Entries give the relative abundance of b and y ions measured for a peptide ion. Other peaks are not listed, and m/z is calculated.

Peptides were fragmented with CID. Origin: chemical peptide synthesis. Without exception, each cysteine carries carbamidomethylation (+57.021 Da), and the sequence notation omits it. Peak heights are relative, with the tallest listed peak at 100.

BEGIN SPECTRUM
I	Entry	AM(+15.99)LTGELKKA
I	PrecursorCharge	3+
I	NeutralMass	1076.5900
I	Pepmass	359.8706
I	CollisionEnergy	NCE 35
peak_mz	Rel. Int.	assignment
109.5786	1	y2^2
218.1499	1	y2
219.0798	7	b2
230.1681	16	y4^2
294.6894	1	y5^2
323.2001	2	y6^2
332.1638	3	b3
346.2449	1	y3
373.7240	11	y7^2
430.2660	100	y8^2
430.7310	100	b8^2
433.2115	1	b4
459.3289	1	y4
490.2330	1	b5
494.7784	2	b9^2
503.7837	18	y9^2
588.3715	1	y5
619.2756	2	b6
645.3930	2	y6
732.3597	1	b7
746.4407	1	y7
860.4546	1	b8
END SPECTRUM

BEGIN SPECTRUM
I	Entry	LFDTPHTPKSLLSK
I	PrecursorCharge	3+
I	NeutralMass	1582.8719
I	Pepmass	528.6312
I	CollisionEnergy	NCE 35
peak_mz	Rel. Int.	assignment
174.1181	1	y3^2
230.6601	1	y4^2
234.1448	2	y2
261.1598	7	b2
338.2236	1	y6^2
347.2289	1	y3
356.1767	1	b6^2
376.1867	2	b3
386.7500	1	y7^2
406.7005	1	b7^2
437.2738	1	y8^2
455.2269	1	b8^2
460.3130	1	y4
477.2344	2	b4
505.8033	3	y9^2
519.2744	5	b9^2
547.3450	1	y5
554.3297	10	y10^2
574.2871	1	b5
604.8535	11	y11^2
619.3324	1	b11^2
662.3670	100	y12^2
675.4399	1	y6
675.8745	1	b12^2
711.3461	1	b6
735.9012	22	y13^2
772.4927	1	y7
812.3937	1	b7
873.5404	1	y8
909.4465	1	b8
1010.5993	1	y9
1037.5415	1	b9
1107.6521	1	y10
END SPECTRUM

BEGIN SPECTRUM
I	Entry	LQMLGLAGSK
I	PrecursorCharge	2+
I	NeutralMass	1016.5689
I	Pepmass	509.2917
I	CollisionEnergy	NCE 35
peak_mz	Rel. Int.	assignment
147.1128	1	y1
234.1448	1	y2
238.1474	1	y5^2
242.1499	34	b2
291.1663	3	y3
323.2001	1	y7^2
362.2034	5	y4
373.1904	10	b3
388.7204	1	y8^2
452.7497	8	y9^2
475.2875	2	y5
486.2745	9	b4
532.3090	22	y6
543.2960	1	b5
645.3930	24	y7
656.3800	2	b6
727.4171	2	b7
776.4335	100	y8
784.4386	1	b8
871.4706	2	b9
904.4921	2	y9
END SPECTRUM

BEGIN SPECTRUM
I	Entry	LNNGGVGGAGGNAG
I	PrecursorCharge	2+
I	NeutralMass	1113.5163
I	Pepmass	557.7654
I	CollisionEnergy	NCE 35
peak_mz	Rel. Int.	assignment
228.1343	16	b2
261.1194	23	y3
318.1408	23	y4
342.1772	25	b3
375.1623	81	y5
399.1987	28	b4
446.1994	49	y6
456.2201	51	b5
503.2209	100	y7
560.2423	1	y8
612.3100	32	b7
659.3107	52	y9
669.3315	35	b8
716.3322	40	y10
740.3686	96	b9
773.3536	25	y11
797.3900	46	b10
854.4115	27	b11
887.3966	17	y12
968.4544	53	b12
1001.4395	4	y13
1039.4916	2	b13
END SPECTRUM

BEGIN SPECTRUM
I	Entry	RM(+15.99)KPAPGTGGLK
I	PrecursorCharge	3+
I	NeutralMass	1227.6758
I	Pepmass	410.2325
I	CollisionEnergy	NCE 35
peak_mz	Rel. Int.	assignment
147.1128	3	y1
152.5755	1	b2^2
159.1128	1	y3^2
216.6230	1	b3^2
238.1474	1	y5^2
260.1969	1	y2
265.1494	1	b4^2
300.6679	6	b5^2
304.1438	2	b2
315.1845	17	y7^2
317.2183	4	y3
349.1943	2	b6^2
350.7030	1	y8^2
374.2398	2	y4
399.2294	100	y9^2
428.2289	3	b8^2
432.2387	3	b3
463.2769	3	y10^2
475.2875	6	y5
485.2504	4	b10^2
529.2915	1	b4
532.3090	4	y6
541.7924	4	b11^2
600.3286	5	b5
629.3617	9	y7
697.3814	1	b6
700.3988	1	y8
754.4028	1	b7
797.4516	1	y9
855.4506	1	b8
END SPECTRUM

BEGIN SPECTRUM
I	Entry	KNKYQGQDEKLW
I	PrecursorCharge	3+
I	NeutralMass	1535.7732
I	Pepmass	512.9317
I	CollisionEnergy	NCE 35
peak_mz	Rel. Int.	assignment
186.1237	1	b3^2
205.0972	22	y1
243.1452	4	b2
318.1812	14	y2
331.6847	1	b5^2
345.6765	1	y5^2
360.1954	2	b6^2
371.2401	5	b3
409.7058	1	y6^2
424.2247	4	b7^2
438.2165	1	y7^2
446.2762	5	y3
481.7382	13	b8^2
502.2458	37	y8^2
534.3035	3	b4
546.2595	4	b9^2
575.3188	16	y4
583.7775	3	y9^2
610.3069	21	b10^2
647.8250	15	y10^2
662.3621	3	b5
666.8489	64	b11^2
690.3457	16	y5
704.8464	100	y11^2
719.3835	3	b6
818.4043	2	y6
847.4421	1	b7
875.4258	7	y7
962.4690	3	b8
1003.4843	1	y8
1091.5116	5	b9
1166.5476	2	y9
1219.6066	1	b10
END SPECTRUM

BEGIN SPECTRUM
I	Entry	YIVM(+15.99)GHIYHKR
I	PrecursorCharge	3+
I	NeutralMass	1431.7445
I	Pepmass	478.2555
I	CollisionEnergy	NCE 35
peak_mz	Rel. Int.	assignment
175.1190	1	y1
220.6400	1	y3^2
277.1547	13	b2
302.1717	1	y4^2
303.2139	1	y2
358.7137	1	y5^2
359.1731	1	b6^2
376.2231	2	b3
427.2432	1	y6^2
440.2728	1	y3
455.7539	8	y7^2
497.2468	1	b8^2
523.2585	1	b4
529.2716	12	y8^2
565.7762	1	b9^2
578.8058	100	y9^2
603.3362	2	y4
629.8237	3	b10^2
635.3479	11	y10^2
716.4202	1	y5
717.3389	1	b6
830.4229	1	b7
853.4791	1	y6
910.5006	1	y7
993.4863	1	b8
1130.5452	1	b9
END SPECTRUM

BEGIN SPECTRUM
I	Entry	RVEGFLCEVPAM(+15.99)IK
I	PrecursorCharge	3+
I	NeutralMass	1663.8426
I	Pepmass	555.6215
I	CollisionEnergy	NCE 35
peak_mz	Rel. Int.	assignment
193.1133	1	b3^2
204.1198	1	y3^2
239.6383	1	y4^2
256.1768	2	b2
260.1969	4	y2
288.1647	10	y5^2
295.1583	1	b5^2
337.6989	5	y6^2
351.7003	3	b6^2
385.2194	2	b3
402.2202	2	y7^2
407.2323	2	y3
431.7156	8	b7^2
442.2408	9	b4
478.2694	4	y4
482.2355	13	y8^2
496.2369	20	b8^2
545.7711	100	b9^2
575.3221	62	y5
589.3093	5	b5
594.2975	3	b10^2
612.3118	3	y10^2
629.8161	3	b11^2
640.8225	2	y11^2
674.3906	9	y6
702.3933	8	b6
703.3338	9	b12^2
705.3438	2	y12^2
754.8780	2	y13^2
759.8758	6	b13^2
803.4332	6	y7
862.4240	3	b7
963.4638	3	y8
991.4666	7	b8
1076.5479	1	y9
1090.5350	3	b9
1405.6603	1	b12
END SPECTRUM

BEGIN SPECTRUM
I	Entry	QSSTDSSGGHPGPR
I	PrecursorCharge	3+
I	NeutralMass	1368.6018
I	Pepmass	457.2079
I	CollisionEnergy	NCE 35
peak_mz	Rel. Int.	assignment
175.1190	3	y1
213.6266	4	y4^2
216.0979	6	b2
272.1717	5	y2
282.1561	3	y5^2
303.1299	3	b3
310.6668	6	y6^2
329.1932	4	y3
339.1775	24	y7^2
382.6935	41	y8^2
404.1776	8	b4
426.2096	100	y9^2
426.2459	100	y4
472.6888	6	b10^2
483.7230	76	y10^2
519.2045	10	b5
521.2152	5	b11^2
534.2469	25	y11^2
549.7260	23	b12^2
577.7629	24	y12^2
598.2523	6	b13^2
606.2366	20	b6
620.3263	9	y6
621.2789	8	y13^2
677.3478	9	y7
693.2686	1	b7
764.3798	2	y8
807.3115	1	b9
END SPECTRUM